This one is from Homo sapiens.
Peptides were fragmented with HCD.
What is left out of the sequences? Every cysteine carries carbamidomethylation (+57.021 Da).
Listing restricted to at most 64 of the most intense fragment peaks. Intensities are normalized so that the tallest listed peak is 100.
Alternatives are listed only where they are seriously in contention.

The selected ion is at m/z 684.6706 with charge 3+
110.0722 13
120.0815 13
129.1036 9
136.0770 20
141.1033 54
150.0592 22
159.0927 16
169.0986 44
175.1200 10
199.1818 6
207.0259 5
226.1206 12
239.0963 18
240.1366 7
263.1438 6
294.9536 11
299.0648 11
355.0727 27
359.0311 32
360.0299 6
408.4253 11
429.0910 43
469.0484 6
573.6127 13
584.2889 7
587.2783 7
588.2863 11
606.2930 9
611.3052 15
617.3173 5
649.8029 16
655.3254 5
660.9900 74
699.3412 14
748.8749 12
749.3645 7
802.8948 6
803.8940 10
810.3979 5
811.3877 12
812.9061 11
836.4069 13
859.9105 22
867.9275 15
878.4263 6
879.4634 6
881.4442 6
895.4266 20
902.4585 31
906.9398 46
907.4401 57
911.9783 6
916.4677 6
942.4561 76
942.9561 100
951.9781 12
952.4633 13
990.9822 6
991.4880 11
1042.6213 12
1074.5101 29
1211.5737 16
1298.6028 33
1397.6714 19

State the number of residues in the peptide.
19 residues in total.

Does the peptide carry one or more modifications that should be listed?
No, none to report.

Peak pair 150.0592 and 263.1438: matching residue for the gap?
It works out to 113.0846, which fits leucine or isoleucine (L/I) (residue mass 113.0841).

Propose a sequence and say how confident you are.
APAGMQVVSHGDERPAWLM (confidence 99%)

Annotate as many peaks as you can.
y1 at 150.0592, y2 at 263.1438, y5 at 617.3173, y7 at 902.4585, y9 at 1074.5101, y10 at 1211.5737, y10²⁺ at 606.2930, y11 at 1298.6028, y11²⁺ at 649.8029, y12 at 1397.6714, y12²⁺ at 699.3412, y13²⁺ at 748.8749, y14²⁺ at 812.9061, y15²⁺ at 878.4263, y16²⁺ at 906.9398, y17²⁺ at 942.4561, y18²⁺ at 990.9822, y18³⁺ at 660.9900, b2 at 169.0986, b3 at 240.1366, b7 at 655.3254, b17²⁺ at 895.4266, b18²⁺ at 951.9781, y14-H2O²⁺ at 803.8940, a2 at 141.1033, internal-PAG at 226.1206, internal-PAGMQV at 584.2889, imm H at 110.0722, imm W at 159.0927, y16²⁺+i at 907.4401, y17²⁺+i at 942.9561, y18²⁺+i at 991.4880